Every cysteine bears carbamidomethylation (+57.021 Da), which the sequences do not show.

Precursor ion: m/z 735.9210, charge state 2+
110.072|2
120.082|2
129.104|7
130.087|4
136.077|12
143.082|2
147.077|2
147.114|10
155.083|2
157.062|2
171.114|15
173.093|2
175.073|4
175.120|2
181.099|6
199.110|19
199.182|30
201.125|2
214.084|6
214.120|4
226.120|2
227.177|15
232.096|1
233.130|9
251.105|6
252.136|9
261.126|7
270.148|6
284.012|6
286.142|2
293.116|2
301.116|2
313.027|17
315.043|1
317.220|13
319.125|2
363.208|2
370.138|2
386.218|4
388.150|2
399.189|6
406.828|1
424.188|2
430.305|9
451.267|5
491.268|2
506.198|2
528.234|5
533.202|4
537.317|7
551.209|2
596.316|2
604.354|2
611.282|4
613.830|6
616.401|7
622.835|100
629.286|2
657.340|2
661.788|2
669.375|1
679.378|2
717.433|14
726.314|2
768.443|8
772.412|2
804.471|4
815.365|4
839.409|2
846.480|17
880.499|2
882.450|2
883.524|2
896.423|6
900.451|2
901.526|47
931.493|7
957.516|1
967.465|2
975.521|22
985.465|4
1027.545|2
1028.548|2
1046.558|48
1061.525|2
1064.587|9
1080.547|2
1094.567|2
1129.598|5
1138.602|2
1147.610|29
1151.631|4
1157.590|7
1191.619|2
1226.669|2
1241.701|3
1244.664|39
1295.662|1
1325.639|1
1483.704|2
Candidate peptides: {"ILPTAEETWLGLK": "possible, 50%", "IIPTAEETWLGLK": "possible, 50%"}
The I/L forms fit the peaks equally well.
Neutral mass: 1469.827 Da
Ions assigned, assuming the first: 129.104 (y1-H2O+) | 130.087 (y1-NH3+) | 147.114 (y1+) | 155.083 (TA-H2O internal) | 171.114 (LG internal) | 173.093 (TA internal) | 181.099 (PT-H2O internal) | 199.110 (PT internal) | 199.182 (a2+) | 227.177 (b2+) | 252.136 (PTA-H2O internal) | 270.148 (PTA internal) | 317.220 (y3+) | 399.189 (PTAE internal) | 430.305 (y4+) | 528.234 (PTAEE internal) | 613.830 (y11-H2O++) | 622.835 (y11++) | 629.286 (PTAEET internal) | 679.378 (y12++) | 717.433 (y6+) | 846.480 (y7+) | 957.516 (y8-H2O+) | 975.521 (y8+) | 1028.548 (y9-H2O+) | 1046.558 (y9+) | 1129.598 (y10-H2O+) | 1147.610 (y10+) | 1244.664 (y11+)

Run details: Sample origin: Homo sapiens. Note that fragmentation was by HCD.